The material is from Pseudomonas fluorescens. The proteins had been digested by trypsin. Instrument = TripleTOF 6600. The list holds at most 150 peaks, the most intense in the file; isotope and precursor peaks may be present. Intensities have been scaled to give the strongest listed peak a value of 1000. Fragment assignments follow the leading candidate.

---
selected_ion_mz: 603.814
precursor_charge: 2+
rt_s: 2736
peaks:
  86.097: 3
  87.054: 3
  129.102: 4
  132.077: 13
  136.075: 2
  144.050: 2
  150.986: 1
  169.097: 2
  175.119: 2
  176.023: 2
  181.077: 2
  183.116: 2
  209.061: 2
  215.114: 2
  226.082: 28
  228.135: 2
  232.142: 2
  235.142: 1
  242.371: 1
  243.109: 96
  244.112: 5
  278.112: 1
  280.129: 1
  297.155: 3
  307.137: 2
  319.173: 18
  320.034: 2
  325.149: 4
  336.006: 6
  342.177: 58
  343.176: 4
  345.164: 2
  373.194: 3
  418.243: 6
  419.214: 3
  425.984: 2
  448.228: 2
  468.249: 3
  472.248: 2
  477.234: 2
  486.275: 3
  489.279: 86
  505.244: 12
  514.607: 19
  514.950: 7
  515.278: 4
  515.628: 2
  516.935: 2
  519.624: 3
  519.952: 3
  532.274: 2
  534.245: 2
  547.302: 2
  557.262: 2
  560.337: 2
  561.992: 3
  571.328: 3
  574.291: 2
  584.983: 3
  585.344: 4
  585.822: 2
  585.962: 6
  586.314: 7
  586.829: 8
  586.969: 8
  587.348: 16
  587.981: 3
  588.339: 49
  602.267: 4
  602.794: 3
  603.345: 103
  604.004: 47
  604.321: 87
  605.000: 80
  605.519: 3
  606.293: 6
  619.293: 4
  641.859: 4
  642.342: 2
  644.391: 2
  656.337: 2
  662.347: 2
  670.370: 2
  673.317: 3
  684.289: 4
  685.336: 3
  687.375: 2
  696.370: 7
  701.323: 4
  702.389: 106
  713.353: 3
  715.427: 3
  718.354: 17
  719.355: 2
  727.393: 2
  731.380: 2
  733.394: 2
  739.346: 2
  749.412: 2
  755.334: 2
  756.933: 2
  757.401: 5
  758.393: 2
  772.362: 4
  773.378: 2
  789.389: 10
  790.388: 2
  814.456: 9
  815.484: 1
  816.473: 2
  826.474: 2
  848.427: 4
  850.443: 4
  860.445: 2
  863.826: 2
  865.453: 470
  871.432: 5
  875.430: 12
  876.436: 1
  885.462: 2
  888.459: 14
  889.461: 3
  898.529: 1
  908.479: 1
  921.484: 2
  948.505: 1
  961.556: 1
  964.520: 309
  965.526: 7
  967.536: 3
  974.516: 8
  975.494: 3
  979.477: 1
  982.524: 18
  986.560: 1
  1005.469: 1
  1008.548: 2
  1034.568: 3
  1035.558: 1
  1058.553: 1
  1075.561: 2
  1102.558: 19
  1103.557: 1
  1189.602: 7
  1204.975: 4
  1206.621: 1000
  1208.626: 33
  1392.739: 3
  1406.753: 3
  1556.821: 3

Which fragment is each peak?
- 175.119: y1 +R
- 232.142: y2 +G
- 319.173: y3 +S
- 418.243: y4 +V
- 489.279: y5 +A
- 702.389: y7 +NV
- 865.453: y8 +Y
- 964.520: y9 +V
- 243.109: b2 +NQ
- 342.177: b3 +V
- 505.244: b4 +Y
- 718.354: b6 +NV
- 789.389: b7 +A
- 888.459: b8 +V
- 975.494: b9 +S
- 472.248: y5-NH3
- 848.427: y8-NH3
- 1075.561: y10-NH3
- 226.082: b2-NH3
- 325.149: b3-NH3
- 701.323: b6-NH3
- 772.362: b7-NH3
- 871.432: b8-NH3
- 87.054: a1
- 215.114: a2
- 1206.621: prec
- 228.135: int QV
- 278.112: int YN
- 136.075: imm. Y
- 244.112: b2 iso1
- 719.355: b6 iso1
- 790.388: b7 iso1
- 889.461: b8 iso1
- 965.526: y9 iso1

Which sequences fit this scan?
NQVYNVAVSGR (secure, 99%)

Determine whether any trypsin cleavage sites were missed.
Zero.

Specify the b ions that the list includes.
b2, b3, b4, b6, b7, b8 and b9.

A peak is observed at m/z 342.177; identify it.
The peak at m/z 342.177 is assigned to b3, which represents the first 3 residues (NQV), charge 1+.

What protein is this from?
UDP-glucose 4-epimerase (PFLU3_13180, A0A0D0TQR9), residues 258 to 268.